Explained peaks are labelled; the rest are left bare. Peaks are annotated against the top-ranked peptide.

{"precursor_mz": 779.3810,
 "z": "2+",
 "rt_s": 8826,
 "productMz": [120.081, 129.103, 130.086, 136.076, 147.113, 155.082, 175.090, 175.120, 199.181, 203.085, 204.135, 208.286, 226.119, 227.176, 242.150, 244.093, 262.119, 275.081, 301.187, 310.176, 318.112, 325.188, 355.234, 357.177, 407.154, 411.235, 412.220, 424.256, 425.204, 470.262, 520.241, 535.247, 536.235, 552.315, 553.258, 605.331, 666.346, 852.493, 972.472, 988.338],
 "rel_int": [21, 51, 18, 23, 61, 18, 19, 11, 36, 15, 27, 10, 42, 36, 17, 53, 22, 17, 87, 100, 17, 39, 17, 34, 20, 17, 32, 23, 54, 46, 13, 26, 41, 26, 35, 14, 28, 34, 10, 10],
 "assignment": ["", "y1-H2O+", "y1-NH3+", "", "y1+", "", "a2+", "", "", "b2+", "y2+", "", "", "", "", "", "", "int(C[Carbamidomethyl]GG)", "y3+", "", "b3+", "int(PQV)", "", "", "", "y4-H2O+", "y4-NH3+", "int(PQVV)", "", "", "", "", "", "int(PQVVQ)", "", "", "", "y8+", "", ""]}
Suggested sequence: MADC[Carbamidomethyl]GGLPQVVQPGK at M+1 (confidence 85%)
Mods: carbamidomethylation on C4
Chemical formula: C65H109N19O21S2
Explained intensity: 40%
Cleavages seen: 6 of 14
Measured neutral mass: 1556.747 Da (M+1 peak)
Order not shown by the fragments: M1-A2, C4-L7, P8-Q12

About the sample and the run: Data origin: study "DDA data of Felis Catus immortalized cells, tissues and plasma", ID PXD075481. The material is from Felis catus. Sample details: material: brain tissue; health: healthy. The protein sample was treated with trypsin for digestion. Acquired on Q Exactive HF with HCD.